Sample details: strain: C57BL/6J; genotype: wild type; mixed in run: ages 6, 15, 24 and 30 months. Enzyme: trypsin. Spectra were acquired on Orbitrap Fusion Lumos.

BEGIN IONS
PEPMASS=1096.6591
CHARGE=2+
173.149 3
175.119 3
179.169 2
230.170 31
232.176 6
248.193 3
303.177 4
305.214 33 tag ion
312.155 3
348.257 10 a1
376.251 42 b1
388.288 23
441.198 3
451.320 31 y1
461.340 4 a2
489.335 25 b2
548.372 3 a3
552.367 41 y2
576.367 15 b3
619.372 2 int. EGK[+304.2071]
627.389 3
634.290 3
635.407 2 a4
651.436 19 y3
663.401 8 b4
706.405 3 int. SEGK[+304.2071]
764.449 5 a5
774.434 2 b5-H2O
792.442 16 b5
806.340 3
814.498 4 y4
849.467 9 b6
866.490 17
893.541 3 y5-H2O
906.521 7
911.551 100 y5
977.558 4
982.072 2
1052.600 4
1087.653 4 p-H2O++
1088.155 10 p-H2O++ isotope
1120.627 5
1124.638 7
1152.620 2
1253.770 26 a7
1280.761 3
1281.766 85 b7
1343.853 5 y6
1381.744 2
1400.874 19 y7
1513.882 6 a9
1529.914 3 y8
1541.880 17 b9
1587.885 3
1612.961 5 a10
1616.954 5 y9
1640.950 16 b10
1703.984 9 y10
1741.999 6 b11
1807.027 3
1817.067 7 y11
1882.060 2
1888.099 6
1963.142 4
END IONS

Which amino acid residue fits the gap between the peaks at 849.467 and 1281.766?
They sit 432.299 apart, and that matches lysine (K) with a TMTpro tag (residue mass 432.302).

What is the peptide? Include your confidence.
  [+304.2071]-ALSSEGK[+304.2071]PYVTK[+304.2071] (confidence 0.99)

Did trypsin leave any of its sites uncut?
None present.

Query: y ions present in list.
y1, y2, y3, y4, y5, y6, y7, y8, y9, y10 and y11.